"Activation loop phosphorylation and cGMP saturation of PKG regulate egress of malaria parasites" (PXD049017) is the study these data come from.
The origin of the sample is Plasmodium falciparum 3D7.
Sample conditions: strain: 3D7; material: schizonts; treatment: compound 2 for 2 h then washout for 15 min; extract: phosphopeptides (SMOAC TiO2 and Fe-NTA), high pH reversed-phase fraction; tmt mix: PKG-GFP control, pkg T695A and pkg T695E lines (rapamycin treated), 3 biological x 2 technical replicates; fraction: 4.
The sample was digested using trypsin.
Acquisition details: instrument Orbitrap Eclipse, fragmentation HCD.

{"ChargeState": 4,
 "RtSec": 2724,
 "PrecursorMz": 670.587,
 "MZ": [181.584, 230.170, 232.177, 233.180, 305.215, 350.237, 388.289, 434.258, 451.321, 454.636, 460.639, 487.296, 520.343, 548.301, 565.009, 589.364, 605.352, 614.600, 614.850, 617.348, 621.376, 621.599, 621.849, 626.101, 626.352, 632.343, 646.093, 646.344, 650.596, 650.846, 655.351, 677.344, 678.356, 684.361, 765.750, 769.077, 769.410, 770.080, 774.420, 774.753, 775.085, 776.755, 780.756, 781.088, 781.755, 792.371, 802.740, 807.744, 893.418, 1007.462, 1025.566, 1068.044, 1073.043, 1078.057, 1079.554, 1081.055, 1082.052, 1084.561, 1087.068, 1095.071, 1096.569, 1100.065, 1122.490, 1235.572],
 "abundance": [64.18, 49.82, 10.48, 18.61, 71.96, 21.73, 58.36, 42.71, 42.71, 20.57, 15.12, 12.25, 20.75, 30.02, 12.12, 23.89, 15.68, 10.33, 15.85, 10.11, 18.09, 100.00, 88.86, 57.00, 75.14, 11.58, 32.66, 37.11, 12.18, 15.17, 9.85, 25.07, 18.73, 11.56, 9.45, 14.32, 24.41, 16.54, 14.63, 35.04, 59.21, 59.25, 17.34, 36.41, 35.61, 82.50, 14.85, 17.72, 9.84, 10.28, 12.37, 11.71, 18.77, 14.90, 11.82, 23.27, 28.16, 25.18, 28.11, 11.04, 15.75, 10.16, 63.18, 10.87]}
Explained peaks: 451.321 is y1 +K[TMTpro] | 434.258 is b1 +[TMTpro]-E | 548.301 is b2 +N | 677.344 is b3 +E | 792.371 is b4 +D | 893.418 is b5 +T | 1007.462 is b6 +N | 1122.490 is b7 +D | 1235.572 is b8 +I | 632.343 is b11³⁺ +AK[TMTpro]R | 520.343 is y2-H3PO4 | 678.356 is y5-H2O²⁺ | 646.093 is prec-H3PO4⁴⁺ | 305.215 is whole tag | 646.344 is prec-H3PO4⁴⁺ isotope
Assignment: [TMTpro]-ENEDTNDIAK[TMTpro]RS[Phospho]S[Phospho]K[TMTpro]
Estimated probability: 99%
Modified residues: a TMTpro tag on the N-terminus, a TMTpro tag on K10, phosphorylation on S12, phosphorylation on S13 and a TMTpro tag on K14; Chemical formula: C87[13C]21H184N24[15N]6O43P2; Backbone bonds with an ion: 10 of 13; Protein match: VPS13 domain-containing protein, putative (PF3D7_1346400, C0H5H6); Residues: 2092-2105; Species: Plasmodium falciparum; Observed mass: 2678.319 Da; Stretches of unproven order: A9-R11